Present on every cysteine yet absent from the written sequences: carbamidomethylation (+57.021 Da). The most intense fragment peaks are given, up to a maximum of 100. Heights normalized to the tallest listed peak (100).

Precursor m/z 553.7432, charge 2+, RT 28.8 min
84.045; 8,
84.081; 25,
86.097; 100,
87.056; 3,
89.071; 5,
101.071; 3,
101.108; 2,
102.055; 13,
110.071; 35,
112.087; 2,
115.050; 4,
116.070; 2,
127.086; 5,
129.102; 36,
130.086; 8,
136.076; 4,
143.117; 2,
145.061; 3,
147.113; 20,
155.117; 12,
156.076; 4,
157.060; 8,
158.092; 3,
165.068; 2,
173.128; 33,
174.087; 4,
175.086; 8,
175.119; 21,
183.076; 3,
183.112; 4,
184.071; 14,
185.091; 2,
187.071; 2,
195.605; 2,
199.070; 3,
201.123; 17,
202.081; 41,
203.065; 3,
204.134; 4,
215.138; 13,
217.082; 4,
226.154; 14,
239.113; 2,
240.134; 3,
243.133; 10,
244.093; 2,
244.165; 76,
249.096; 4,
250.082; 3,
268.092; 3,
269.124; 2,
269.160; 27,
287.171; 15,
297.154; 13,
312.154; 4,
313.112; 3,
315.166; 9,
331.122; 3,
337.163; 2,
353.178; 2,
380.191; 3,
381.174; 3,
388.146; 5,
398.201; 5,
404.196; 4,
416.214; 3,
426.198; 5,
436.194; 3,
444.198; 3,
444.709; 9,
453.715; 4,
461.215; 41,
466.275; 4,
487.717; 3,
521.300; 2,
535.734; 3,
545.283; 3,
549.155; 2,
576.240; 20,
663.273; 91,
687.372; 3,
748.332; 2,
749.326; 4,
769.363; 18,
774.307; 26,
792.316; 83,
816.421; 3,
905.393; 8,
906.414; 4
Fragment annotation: 147.11 y1 +K | 244.17 y2 +P | 404.20 y3 +C | 461.22 y4 +G | 576.24 y5 +D | 663.27 y6 +S | 792.32 y7 +E | 905.39 y8 +L | 115.05 b2 +GG | 202.08 b3 +S | 315.17 b4 +L | 129.10 y1-H2O | 130.09 y1-NH3 | 226.15 y2-H2O | 444.20 y4-NH3 | 774.31 y7-H2O | 388.15 y7-NH3^2 | 487.72 y9-H2O^2 | 184.07 b3-H2O | 297.15 b4-H2O | 426.20 b5-H2O | 87.06 a2 | 174.09 a3 | 287.17 a4 | 145.06 int. GS | 173.13 int. SL-CO | 183.11 int. SL-H2O | 199.07 int. ES-H2O | 201.12 int. SL | 203.07 int. SD | 215.14 int. LE-CO | 217.08 int. ES | 243.13 int. LE | 84.05 Imm-E-H2O | 84.08 Imm-K-NH3 | 86.10 Imm-L/I | 101.11 Imm-K | 102.06 Imm-E
Peptide candidates:
1. GGSLESDGCPK 99%
Precursor error: +0.8 ppm | Protein: Methyl-CpG-binding protein 2 (Mecp2, Q9Z2D6) | Location: 419-429

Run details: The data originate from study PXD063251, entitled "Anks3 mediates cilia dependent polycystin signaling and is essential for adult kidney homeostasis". Material from Mus musculus was analysed. Recorded for this sample: strain: Pkd1 flox/flox; Pax8rtTA; TetOCre; material: primary kidney cell culture; extract: anti-Anks3 immunoprecipitate, 75 kDa gel band. Protein cleavage by trypsin. MS instrument: Q Exactive Plus.